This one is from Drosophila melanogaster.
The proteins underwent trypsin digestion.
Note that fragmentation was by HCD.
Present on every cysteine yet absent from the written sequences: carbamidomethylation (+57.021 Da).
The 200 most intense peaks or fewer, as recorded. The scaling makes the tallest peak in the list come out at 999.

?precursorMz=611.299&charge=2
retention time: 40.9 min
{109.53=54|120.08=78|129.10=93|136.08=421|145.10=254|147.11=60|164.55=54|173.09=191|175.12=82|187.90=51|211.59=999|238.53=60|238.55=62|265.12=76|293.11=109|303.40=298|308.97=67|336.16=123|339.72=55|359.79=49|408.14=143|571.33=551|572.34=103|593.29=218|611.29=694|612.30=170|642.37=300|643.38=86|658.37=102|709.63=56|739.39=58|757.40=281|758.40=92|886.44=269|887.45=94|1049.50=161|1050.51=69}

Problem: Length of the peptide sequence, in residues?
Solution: 11 residues long.

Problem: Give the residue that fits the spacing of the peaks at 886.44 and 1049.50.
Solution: Taking the difference yields 163.06, in agreement with tyrosine (Y), residue mass 163.06.

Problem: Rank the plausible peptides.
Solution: TAYEDAPGNKR, confident

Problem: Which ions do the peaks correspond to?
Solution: 175.12 y1 | 571.33 y5 | 642.37 y6 | 757.40 y7 | 886.44 y8 | 1049.50 y9 | 173.09 b2 | 336.16 b3 | 739.39 y7-18 | 145.10 a2 | 265.12 internal YE-28 | 293.11 internal YE | 408.14 internal YED | 136.08 immonium Y | 572.34 y5 13C | 643.38 y6 13C | 758.40 y7 13C | 887.45 y8 13C | 1050.51 y9 13C

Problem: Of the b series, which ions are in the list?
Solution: b2 and b3.

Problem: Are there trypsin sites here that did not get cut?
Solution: 1 missed: after K10.